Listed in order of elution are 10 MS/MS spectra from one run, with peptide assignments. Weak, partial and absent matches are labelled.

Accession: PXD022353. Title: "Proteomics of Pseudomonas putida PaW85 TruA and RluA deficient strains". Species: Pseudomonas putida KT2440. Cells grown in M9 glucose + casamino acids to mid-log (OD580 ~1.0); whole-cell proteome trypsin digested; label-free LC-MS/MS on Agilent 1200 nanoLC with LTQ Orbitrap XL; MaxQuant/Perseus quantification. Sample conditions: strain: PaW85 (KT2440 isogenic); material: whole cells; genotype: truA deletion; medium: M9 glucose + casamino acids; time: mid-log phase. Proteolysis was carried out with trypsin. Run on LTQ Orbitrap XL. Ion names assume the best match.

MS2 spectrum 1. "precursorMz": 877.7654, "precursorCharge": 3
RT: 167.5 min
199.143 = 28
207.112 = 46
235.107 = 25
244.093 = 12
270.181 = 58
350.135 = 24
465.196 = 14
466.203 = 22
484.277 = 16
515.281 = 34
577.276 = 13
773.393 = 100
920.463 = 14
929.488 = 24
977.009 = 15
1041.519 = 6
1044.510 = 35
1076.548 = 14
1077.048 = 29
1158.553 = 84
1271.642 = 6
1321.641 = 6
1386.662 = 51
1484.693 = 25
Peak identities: [(515.281, "y5"), (1321.641, "y12"), (1484.693, "y13"), (920.463, "y16^2+"), (977.009, "y17^2+"), (1076.548, "y19^2+"), (235.107, "b2"), (350.135, "b3"), (207.112, "a2"), (484.277, "internal-QLEL"), (1077.048, "y19^2+ M+1")]
Best hit: YADQAQLELIYANYKNSEPEAAK via the M+2 peak
Match probability: 90%
Close rivals: nothing close
Mods: none | Bond coverage: 8 of 22 | Order taken from the database: Y1-A2, A5-Q6, E8-I10, A12-E18, P19-K23

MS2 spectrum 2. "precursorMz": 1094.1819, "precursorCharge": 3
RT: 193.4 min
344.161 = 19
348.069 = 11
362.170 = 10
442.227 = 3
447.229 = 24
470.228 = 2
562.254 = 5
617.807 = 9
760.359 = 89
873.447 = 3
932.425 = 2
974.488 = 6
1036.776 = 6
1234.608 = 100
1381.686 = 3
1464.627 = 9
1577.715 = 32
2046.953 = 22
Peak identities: [(447.229, "y5"), (562.254, "y6"), (760.359, "y8"), (873.447, "y9"), (974.488, "y10"), (1234.608, "y12"), (617.807, "y12^2+"), (442.227, "b4"), (1464.627, "b12"), (1577.715, "b13"), (2046.953, "b18"), (344.161, "internal-PYT-18"), (362.170, "internal-PYT"), (470.228, "internal-PDSGI")]
Best hit: VNLDYYHLESDDLPDSGIPYTIPTN[Deamidated]GSAGR
Match probability: 90%
Close rivals: nothing close
Mods: deamidation on N25 | Bond coverage: 9 of 29 | Order taken from the database: V1-D4, Y5-D12, P14-I18, P19-Y20, P23-T24, G26-R30

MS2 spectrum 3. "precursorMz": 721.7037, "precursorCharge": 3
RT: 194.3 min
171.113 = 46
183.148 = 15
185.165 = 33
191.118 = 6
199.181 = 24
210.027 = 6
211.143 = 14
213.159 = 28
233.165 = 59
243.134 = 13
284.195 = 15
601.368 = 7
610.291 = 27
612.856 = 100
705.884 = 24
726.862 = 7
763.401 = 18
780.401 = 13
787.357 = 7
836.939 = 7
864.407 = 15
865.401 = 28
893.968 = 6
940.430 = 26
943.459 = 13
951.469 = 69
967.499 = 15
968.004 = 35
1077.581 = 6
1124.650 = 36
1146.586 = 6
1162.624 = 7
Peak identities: [(612.856, "y10^2+"), (705.884, "y12^2+"), (763.401, "y13^2+"), (836.939, "y14^2+"), (893.968, "y15^2+"), (951.469, "y16^2+"), (233.165, "a2")]
Best hit: FLDNFDADPIRLQALEER via the M+1 peak
Match probability: 65%
Close rivals: FLDNFDADPLRLQALEER via the M+1 peak (confidence 25%)

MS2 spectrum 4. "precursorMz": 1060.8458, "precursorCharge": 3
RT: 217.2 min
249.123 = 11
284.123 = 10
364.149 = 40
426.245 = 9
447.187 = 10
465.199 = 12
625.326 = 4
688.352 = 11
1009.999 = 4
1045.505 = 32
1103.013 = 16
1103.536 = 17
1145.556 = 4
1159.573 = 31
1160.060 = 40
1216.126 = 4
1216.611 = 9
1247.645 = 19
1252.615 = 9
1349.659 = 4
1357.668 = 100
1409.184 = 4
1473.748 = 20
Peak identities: [(1247.645, "y10"), (1473.748, "y12"), (1009.999, "y17^2+"), (1045.505, "y18^2+"), (1103.013, "y19^2+"), (1159.573, "y20^2+"), (1216.126, "y21^2+"), (1357.668, "y24^2+"), (364.149, "b3"), (465.199, "b4"), (447.187, "b4-18"), (249.123, "internal-FT"), (284.123, "internal-PDA")]
Best hit: TDFTPDAILDATGLNC[Carbamidomethyl]PEPVMMLHQHVR via the M+2 peak
Match probability: 90%
Close rivals: nothing close
Mods: carbamidomethylation on C16 | Bond coverage: 9 of 27 | Order taken from the database: T1-F3, P5-A7, T12-C16, P17-E18, P19-R28

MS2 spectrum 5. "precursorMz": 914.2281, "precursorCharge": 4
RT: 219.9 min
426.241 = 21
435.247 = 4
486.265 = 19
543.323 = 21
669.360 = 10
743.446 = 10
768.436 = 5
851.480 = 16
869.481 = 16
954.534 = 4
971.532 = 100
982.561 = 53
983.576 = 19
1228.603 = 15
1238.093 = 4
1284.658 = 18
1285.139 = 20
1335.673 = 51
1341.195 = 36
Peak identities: [(543.323, "y5"), (743.446, "y7"), (971.532, "y9"), (486.265, "y9^2+"), (1335.673, "y24^2+"), (669.360, "b6"), (768.436, "b7"), (869.481, "b8"), (435.247, "b8^2+"), (982.561, "b9"), (1284.658, "b23^2+"), (1341.195, "b24^2+"), (1228.603, "y22-18^2+"), (851.480, "b8-18"), (426.241, "b8-18^2+")]
Best hit: RDNVLAVTLPVDSSYNPDRPNMLLPMSLGPITR via the M+2 peak
Match probability: 60%
Close rivals: RDNVLAVTLPVDSSYNPDRPN[Deamidated]MLLPMSLGPITR via the M+1 peak (confidence 15%); RDNVLAVTLPVDSSYN[Deamidated]PDRPNMLLPMSLGPITR via the M+1 peak (confidence 10%)

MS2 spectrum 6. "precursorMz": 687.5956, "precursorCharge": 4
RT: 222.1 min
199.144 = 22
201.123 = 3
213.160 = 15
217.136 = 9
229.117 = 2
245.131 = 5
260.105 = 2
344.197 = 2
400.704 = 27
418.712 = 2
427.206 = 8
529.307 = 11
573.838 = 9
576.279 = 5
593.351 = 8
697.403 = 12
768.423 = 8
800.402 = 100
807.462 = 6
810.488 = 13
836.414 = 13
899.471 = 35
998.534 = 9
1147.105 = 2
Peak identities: [(427.206, "y3"), (800.402, "y6"), (400.704, "y6^2+"), (899.471, "y7"), (998.534, "y8"), (199.144, "b2"), (768.423, "b9"), (201.123, "internal-LS"), (213.160, "internal-VL"), (217.136, "internal-IM-28"), (229.117, "internal-DL"), (245.131, "internal-IM"), (260.105, "internal-MQ")]
Best hit: VVLSGGPTGIMQSC[Carbamidomethyl]MDLVVPYIHDR via the M+3 peak
Match probability: 65%
Close rivals: VVLSGGPTGIM[Oxidation]QAC[Carbamidomethyl]MDLVVPYIHDR via the M+3 peak (confidence 20%)

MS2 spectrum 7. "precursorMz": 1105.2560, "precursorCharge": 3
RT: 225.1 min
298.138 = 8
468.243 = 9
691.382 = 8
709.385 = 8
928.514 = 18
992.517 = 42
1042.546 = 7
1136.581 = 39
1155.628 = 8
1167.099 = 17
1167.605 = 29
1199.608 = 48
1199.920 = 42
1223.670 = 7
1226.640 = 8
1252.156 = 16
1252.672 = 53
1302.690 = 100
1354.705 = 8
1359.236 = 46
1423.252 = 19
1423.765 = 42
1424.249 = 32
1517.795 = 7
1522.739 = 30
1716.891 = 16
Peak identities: [(691.382, "y5"), (1223.670, "y10"), (1167.099, "y21^2+"), (1252.156, "y23^2+"), (1302.690, "y24^2+"), (1359.236, "y25^2+"), (1423.252, "y26^2+"), (468.243, "b5"), (709.385, "b7"), (298.138, "internal-PEA"), (1167.605, "y21^2+ M+1"), (1423.765, "y26^2+ M+1")]
Best hit: GPEALQITGLATLQEAGPTQLSFLANPQYRK via the M+1 peak
Match probability: 60%
Close rivals: nothing close

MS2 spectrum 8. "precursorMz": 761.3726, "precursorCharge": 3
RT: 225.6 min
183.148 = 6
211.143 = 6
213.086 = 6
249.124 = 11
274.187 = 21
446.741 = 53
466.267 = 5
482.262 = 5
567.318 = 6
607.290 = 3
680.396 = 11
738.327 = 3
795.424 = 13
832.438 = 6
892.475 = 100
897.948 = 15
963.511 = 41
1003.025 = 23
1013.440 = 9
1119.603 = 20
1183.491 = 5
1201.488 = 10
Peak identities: [(466.267, "y4"), (567.318, "y5"), (680.396, "y6"), (795.424, "y7"), (892.475, "y8"), (446.741, "y8^2+"), (963.511, "y9"), (482.262, "y9^2+"), (1119.603, "y11"), (1013.440, "b9"), (607.290, "b6-18"), (738.327, "b7-18"), (213.086, "internal-PD"), (249.124, "internal-TF")]
Best hit: TGTFFAMEQM[Oxidation]GVAPDLTTFAK via the M+3 peak
Match probability: 75%
Close rivals: TGTFFAM[Oxidation]EQMGVAPDLTTFAK via the M+3 peak (confidence 15%)

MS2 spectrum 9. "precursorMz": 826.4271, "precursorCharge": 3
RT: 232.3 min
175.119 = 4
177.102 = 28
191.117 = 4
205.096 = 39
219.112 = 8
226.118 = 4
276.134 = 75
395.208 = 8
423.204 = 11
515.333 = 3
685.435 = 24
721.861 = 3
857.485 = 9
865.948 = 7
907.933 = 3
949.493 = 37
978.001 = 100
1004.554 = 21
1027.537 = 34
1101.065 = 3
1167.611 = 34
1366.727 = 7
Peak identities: [(175.119, "y1"), (515.333, "y5"), (685.435, "y7"), (857.485, "y9"), (1004.554, "y10"), (1167.611, "y11"), (1366.727, "y13"), (949.493, "y18^2+"), (978.001, "y19^2+"), (1027.537, "y20^2+"), (1101.065, "y21^2+"), (205.096, "b2"), (276.134, "b3"), (423.204, "b4"), (177.102, "a2"), (395.208, "a4"), (191.117, "internal-FA-28"), (219.112, "internal-FA"), (226.118, "internal-GPA")]
Best hit: GFAFVGPAFTDAKYFGDGIGIAVR via the M+1 peak
Match probability: 99%
Close rivals: nothing close
Mods: none | Bond coverage: 12 of 23 | Order taken from the database: G1-F2, P7-D11, A12-K13, G16-D17, G18-I19, G20-V23

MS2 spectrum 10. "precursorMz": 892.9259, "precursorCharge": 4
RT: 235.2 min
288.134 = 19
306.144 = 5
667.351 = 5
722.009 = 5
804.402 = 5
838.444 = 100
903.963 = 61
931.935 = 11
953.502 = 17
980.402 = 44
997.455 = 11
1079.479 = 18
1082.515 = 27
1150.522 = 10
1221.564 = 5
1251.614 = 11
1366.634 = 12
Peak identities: [(980.402, "y8"), (1079.479, "y9"), (1150.522, "y10"), (1221.564, "y11"), (931.935, "b17^2+"), (997.455, "b18^2+"), (1082.515, "b20^2+"), (722.009, "b20^3+")]
Best hit: AAFEHAQAHQQLAN[Deamidated]WSAMLGLAAAVSQDDTMQR
Match probability: 25%
Close rivals: AAFEHAQAHQ[Deamidated]QLANWSAMLGLAAAVSQDDTMQR (confidence 10%); AAFEHAQ[Deamidated]AHQQLANWSAMLGLAAAVSQDDTMQR (confidence 10%); AAFEHAQAHQQ[Deamidated]LANWSAMLGLAAAVSQDDTMQR (confidence 10%)